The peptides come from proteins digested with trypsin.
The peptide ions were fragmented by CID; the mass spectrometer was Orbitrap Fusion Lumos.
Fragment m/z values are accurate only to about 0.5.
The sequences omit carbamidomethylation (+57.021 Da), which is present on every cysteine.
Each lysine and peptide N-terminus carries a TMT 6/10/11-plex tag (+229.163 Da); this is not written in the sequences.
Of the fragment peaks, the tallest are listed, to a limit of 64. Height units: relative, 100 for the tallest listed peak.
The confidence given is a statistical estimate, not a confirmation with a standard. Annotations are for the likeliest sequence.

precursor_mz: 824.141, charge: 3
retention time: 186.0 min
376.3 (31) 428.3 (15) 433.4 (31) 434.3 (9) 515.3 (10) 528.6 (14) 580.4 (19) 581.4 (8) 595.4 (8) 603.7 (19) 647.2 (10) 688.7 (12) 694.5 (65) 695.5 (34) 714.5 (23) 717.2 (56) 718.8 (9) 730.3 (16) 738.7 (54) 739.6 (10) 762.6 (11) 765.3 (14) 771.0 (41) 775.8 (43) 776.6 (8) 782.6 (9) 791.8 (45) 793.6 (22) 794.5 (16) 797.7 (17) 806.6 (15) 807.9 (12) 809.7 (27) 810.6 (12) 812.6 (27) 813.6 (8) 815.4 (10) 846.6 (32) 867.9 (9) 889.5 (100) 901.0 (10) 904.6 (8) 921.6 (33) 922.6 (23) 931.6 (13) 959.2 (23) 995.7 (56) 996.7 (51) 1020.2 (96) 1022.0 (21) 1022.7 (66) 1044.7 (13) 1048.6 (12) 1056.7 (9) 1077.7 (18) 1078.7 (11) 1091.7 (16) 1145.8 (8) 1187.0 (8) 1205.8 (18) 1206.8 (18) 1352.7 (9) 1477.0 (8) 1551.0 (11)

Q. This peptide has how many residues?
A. A total of 20 residues.

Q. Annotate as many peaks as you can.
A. y1 +K = 376.3 | y2 +G = 433.4 | y3 +F = 580.4 | y4 +N = 694.5 | y5 +V = 793.6 | y6 +Q = 921.6 | y8 +GV = 1077.7 | y12(2+) = 738.7 | b3 +IAN = 528.6 | b8 = 995.7 | b10 +PI = 1205.8 | b10(2+) = 603.7 | b11(2+) +S = 647.2 | b14(2+) +TGV = 775.8 | b16(2+) +QV = 889.5 | y6-NH3 = 904.6 | b13-H2O(2+) = 717.2 | y2 iso1 = 434.3 | y3 iso1 = 581.4 | y4 iso1 = 695.5 | y6 iso1 = 922.6 | y8 iso1 = 1078.7

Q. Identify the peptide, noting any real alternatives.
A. IANPIAGEPISTGVQVNFGK (very high)

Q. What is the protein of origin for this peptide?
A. ATM interactor (ATMIN, O43313), residues 371 to 390.

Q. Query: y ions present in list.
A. y1, y2, y3, y4, y5, y6, y8 and y12.

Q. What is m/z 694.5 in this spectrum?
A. The identity of the m/z 694.5 peak is y4: the last 4 residues (NFGK), charge 1+.